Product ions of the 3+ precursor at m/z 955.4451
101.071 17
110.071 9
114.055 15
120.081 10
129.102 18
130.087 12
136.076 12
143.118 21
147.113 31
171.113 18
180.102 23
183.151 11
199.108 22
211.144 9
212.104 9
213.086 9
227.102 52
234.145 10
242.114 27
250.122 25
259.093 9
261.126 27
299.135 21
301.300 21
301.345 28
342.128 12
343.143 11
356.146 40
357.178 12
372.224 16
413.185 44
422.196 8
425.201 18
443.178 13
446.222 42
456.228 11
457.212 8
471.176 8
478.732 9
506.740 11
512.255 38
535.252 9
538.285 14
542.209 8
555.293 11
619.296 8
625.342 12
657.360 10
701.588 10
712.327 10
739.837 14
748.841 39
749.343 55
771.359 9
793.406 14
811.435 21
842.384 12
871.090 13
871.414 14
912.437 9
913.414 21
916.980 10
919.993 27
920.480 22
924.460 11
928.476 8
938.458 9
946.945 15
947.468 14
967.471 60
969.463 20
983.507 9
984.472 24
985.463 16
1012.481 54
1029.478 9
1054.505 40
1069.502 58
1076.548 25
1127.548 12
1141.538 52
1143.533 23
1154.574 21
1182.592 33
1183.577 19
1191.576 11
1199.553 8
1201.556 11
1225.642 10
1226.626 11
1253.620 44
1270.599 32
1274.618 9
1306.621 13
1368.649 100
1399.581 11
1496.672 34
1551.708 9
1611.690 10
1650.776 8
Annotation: 101.071 [imm(Q)] | 114.055 [b1] | 129.102 [y1-H2O] | 130.087 [y1-NH3] | 136.076 [imm(Y)] | 143.118 [AV-CO internal] | 147.113 [y1] | 171.113 [AV internal] | 199.108 [PE-CO internal] | 212.104 [PN internal] | 213.086 [DP internal] | 227.102 [PE internal] | 242.114 [b2] | 250.122 [y2] | 259.093 [EE internal] | 299.135 [b3] | 342.128 [DPE internal] | 343.143 [PNM internal] | 356.146 [PEE internal] | 357.178 [GIAD internal] | 413.185 [y3] | 443.178 [PEES internal] | 456.228 [PNMI internal] | 457.212 [b9^2+] | 506.740 [b10^2+] | 512.255 [y4] | 535.252 [b11^2+] | 555.293 [PNMIV internal] | 625.342 [y5] | 739.837 [y13-H2O^2+] | 748.841 [y13^2+] | 749.343 [y13^2+ M+1] | 842.384 [b8] | 913.414 [b9] | 967.471 [y8] | 1012.481 [b10] | 1054.505 [y9] | 1069.502 [b11] | 1141.538 [y10] | 1182.592 [b12] | 1253.620 [b13] | 1270.599 [y11] | 1368.649 [b14] | 1496.672 [y13] | 1611.690 [y14]
What it could be:
  (ac)-AQGSGDQRAVGIADPEESSPNMIVYCK (confidence 99%)
PTMs: acetylation on the N-terminus | Chemical formula: C119H190N34O44S2 | Theoretical neutral mass: 2863.3117 Da | Mass error: +0.6 ppm | Bond coverage: 19 of 26 | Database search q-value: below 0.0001 | Neutral mass: 2863.313 Da | Stretches of unproven order: S4-R8, P15-E16, P20-M22

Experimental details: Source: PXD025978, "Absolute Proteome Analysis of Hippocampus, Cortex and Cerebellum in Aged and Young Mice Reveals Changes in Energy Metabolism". The sample originates from Mus musculus. Sample conditions: strain: C57BL/10J; extract: SDS lysate, MED FASP LysC and trypsin digest. The protein sample was treated with trypsin for digestion. The peptide ions were fragmented by HCD; the mass spectrometer was Q Exactive HF.